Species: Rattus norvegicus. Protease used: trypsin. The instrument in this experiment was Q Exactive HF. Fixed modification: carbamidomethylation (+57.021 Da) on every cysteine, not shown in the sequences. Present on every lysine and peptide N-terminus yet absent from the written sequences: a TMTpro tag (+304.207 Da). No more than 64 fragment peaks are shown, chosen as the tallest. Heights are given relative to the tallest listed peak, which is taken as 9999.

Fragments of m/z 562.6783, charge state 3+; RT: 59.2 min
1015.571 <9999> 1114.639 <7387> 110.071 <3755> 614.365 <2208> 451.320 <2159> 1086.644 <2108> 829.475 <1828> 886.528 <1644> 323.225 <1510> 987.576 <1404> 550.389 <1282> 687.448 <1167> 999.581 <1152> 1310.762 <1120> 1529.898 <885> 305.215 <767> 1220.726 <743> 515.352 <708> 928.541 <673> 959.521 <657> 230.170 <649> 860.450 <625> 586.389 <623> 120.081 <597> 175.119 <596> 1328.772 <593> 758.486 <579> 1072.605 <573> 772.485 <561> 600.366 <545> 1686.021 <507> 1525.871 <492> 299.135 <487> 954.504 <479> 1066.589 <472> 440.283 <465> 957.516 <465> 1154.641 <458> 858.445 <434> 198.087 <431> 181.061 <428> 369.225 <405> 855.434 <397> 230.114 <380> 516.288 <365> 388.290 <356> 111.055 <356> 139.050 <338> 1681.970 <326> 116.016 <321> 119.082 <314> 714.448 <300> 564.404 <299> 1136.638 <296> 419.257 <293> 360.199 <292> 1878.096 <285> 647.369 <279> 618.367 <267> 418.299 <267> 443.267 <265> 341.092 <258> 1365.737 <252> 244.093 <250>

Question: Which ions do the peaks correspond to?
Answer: immonium H at 110.071; cleaved tag at 305.215; y_1 at 451.320; b_2 at 515.352; y_2 at 550.389; b_3 at 586.389; y_3 at 687.448; b_4 at 714.448; y_4 at 758.486; b_5 at 829.475; b_6 at 928.541; b_7 at 999.581; b_8 at 1136.638; y_8-NH3 at 1154.641; prec at 1686.021

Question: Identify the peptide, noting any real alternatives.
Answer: PLAQDVAHVK, probability 99%

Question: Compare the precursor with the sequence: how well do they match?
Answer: We calculate m/z 562.6780, so the error is +0.6 ppm.

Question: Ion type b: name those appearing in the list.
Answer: b2, b3, b4, b5, b6, b7 and b8.

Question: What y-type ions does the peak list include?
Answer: y1, y2, y3 and y4.

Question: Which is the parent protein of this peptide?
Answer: Protein FAM234A (Fam234a, Q5M7W6), residues 152 to 161; the same sequence is also encoded elsewhere (other genes: 1).